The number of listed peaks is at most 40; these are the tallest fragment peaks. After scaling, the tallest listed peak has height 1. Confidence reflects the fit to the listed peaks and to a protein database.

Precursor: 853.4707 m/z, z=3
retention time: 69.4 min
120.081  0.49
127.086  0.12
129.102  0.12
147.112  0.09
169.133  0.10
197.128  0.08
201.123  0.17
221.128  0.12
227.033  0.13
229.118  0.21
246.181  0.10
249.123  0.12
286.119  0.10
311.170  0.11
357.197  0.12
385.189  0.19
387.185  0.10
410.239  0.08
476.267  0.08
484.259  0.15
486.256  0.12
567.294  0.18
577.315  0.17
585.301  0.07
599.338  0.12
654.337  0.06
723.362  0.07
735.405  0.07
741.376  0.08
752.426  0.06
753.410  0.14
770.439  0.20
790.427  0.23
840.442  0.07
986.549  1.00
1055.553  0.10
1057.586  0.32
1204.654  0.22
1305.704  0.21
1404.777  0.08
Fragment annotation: y_1 +K 147.11, y_2 +V 246.18, y_4 +TE 476.27, y_5 +T 577.32, y_7 +NV 790.43, y_9 +PV 986.55, y_10 +A 1057.59, y_11 +F 1204.65, y_12 +T 1305.70, y_13 +V 1404.78, y_14²⁺ +V 752.43, b_2 +VE 229.12, b_4 +TG 387.19, b_5 +V 486.26, b_6 +L 599.34, b_7 +K[+43.0058] 770.44, b_10 +PGM 1055.55, y_1-H2O 129.10, b_7-NH3 753.41, a_2 201.12, internal-PV-CO 169.13, internal-PV 197.13, internal-TF-CO 221.13, internal-TF 249.12, internal-PGM 286.12, internal-PVN 311.17, internal-PGMV 385.19, internal-PVNV 410.24, internal-PGMVV 484.26, internal-PGMVVT 585.30, imm(F) 120.08
Rank 1: VETGVLK[+43.0058]PGMVVTFAPVNVTTEVK
Certainty: probable, 90%
Also possible: none
Elemental formula: C115H192N28O35S
Share of listed intensity explained: 86%
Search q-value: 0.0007
Measured neutral mass: 2557.390 Da
Order not fixed by the main ion series: V1-E2, T3-G4, P8-M10, P16-V17, N18-V19, T21-E22

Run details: Origin (species): Homo sapiens. Sample details: strain: HepG2-NTCP-K7; material: cell extract; time: 5 min; extract: streptavidin bead pull-down, urea elution. For digestion, trypsin was used. Run on Orbitrap Exploris 480, fragmented with HCD.